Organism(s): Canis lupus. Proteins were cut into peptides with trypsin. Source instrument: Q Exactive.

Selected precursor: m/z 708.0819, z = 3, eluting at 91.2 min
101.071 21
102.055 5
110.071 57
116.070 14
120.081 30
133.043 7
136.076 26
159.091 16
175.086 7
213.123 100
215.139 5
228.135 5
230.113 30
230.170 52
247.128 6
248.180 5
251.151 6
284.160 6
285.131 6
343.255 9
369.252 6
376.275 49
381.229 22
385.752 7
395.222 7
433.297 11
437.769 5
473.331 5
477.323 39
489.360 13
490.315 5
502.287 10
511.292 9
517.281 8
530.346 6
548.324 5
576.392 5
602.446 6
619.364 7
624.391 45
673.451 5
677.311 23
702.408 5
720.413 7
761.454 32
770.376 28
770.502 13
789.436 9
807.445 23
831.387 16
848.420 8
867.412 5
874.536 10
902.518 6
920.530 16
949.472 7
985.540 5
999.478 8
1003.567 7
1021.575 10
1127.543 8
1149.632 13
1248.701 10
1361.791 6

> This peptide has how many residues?
Number of residues: 14.

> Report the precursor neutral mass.
First m/z − 1.00728, then × 3: 2121.224 Da.

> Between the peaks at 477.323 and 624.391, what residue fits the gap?
The gap comes to 147.068. The residue that fits is phenylalanine (F), residue mass 147.068.

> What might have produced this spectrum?
1. [TMT6plex]-LFETSITQVIHFTK[TMT6plex] | 99%

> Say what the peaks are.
[(101.071, "imm Q"), (102.055, "imm E"), (110.071, "imm H"), (120.081, "imm F"), (215.139, "int. IT"), (228.135, "int. QV"), (230.113, "int. TQ"), (230.170, "cleaved tag"), (251.151, "int. IH"), (343.255, "b1+"), (376.275, "y1+"), (381.229, "y4++"), (437.769, "y5++"), (477.323, "y2+"), (619.364, "b3+"), (624.391, "y3+"), (702.408, "parent-NH3+++"), (720.413, "b4+"), (761.454, "y4+"), (789.436, "b5-H2O+"), (807.445, "b5+"), (874.536, "y5+"), (902.518, "b6-H2O+"), (920.530, "b6+"), (1003.567, "b7-H2O+"), (1021.575, "b7+"), (1149.632, "b8+"), (1248.701, "b9+"), (1361.791, "b10+")]